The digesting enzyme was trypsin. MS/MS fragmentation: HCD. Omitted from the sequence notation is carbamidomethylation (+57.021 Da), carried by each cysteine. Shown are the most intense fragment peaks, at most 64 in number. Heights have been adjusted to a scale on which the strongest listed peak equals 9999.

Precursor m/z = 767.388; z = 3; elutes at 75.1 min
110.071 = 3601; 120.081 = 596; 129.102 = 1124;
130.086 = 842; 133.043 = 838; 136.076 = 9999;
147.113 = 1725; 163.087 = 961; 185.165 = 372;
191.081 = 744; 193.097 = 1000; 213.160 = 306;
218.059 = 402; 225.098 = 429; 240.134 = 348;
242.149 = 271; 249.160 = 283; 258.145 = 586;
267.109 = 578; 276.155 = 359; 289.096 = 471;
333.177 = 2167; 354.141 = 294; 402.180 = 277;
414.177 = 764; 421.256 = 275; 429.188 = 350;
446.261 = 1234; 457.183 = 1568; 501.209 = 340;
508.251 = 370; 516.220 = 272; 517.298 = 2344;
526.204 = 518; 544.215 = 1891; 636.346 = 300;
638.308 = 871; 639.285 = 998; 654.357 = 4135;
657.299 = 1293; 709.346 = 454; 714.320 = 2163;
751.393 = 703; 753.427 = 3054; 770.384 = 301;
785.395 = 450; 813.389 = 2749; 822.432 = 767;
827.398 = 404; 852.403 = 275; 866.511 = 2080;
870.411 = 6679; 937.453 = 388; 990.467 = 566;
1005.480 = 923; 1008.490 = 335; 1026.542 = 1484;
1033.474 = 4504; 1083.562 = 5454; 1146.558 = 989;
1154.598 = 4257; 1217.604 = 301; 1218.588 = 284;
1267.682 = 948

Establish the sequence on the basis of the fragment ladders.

With m/z 767.388 and charge 3+, the precursor has a neutral mass of 2299.142 Da.

Take water plus a proton (19.018) as the start and read the y series from the C-terminus:
y1 147.113: +128.095 = K
y2 276.155: +129.042 = E
y3 333.177: +57.022 = G
y4 446.261: +113.084 = L/I
y5 517.298: +71.037 = A
y6 654.357: +137.059 = H
y7 753.427: +99.070 = V
y8 866.511: +113.084 = L/I
y9 1026.542: +160.031 = C(+57.02)
y10 1083.562: +57.020 = G
y11 1154.598: +71.036 = A
y12 1267.682: +113.084 = L/I
Last y ion to whole peptide (MH+): 1032.47 = a gap that this step does not resolve

In the b series, reading runs from the N-terminus and begins at a proton (1.007):
b1 191.081: +190.074 = F with the terminal +43.01
b3 457.183: +266.102 = tentatively E + H, order unknown
b4 544.215: +87.032 = S
b5 657.299: +113.084 = L/I
b6 714.320: +57.021 = G
b7 813.389: +99.069 = V
b8 870.411: +57.022 = G
b9 1033.474: +163.063 = Y
b10 1146.558: +113.084 = L/I
b11 1217.604: +71.046 = A

These singly charged ions give only part of the sequence: (carb)-F<266.102>SLGVGYLAGCLVHALGEK. I and L are not distinguished.

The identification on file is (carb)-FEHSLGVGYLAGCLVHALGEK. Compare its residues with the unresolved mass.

EH weighs 266.102, for the gap of 266.102.
The whole peptide comes to 2299.142 Da, against 2299.142 measured.

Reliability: high, 99%
Annotated peaks:
- Imm-Y, 136.076
- b8, 870.411
- y10, 1083.562
- b9, 1033.474
- y11, 1154.598
- y6, 654.357
- Imm-H, 110.071
- y7, 753.427
- b7, 813.389
- y5, 517.298
- y3, 333.177
- b6, 714.320
- y8, 866.511
- b4, 544.215
- y1, 147.113
- b3, 457.183
- y9, 1026.542
- b5, 657.299
- y4, 446.261
- y1-H2O, 129.102
- b5-H2O, 639.285
- b10, 1146.558
- a1, 163.087
- y12, 1267.682
- a9, 1005.480
- y1-NH3, 130.086
- Imm-C(cam), 133.043
- y16^2, 822.432
- b1, 191.081
- Imm-F, 120.081
- y2-H2O, 258.145
- int. EH, 267.109
- b4-H2O, 526.204
- int. AGC, 289.096
- a7, 785.395
- int. HS, 225.098
- int. GC, 218.059
- int. LV-CO, 185.165
- y2, 276.155
- a3, 429.188
- int. LV, 213.160
- b11, 1217.604
- y6-H2O, 636.346
- int. EHS, 354.141
- int. LAGC, 402.180
- b8-H2O, 852.403
- int. LVHA, 421.256
- a4, 516.220
- int. LAG, 242.149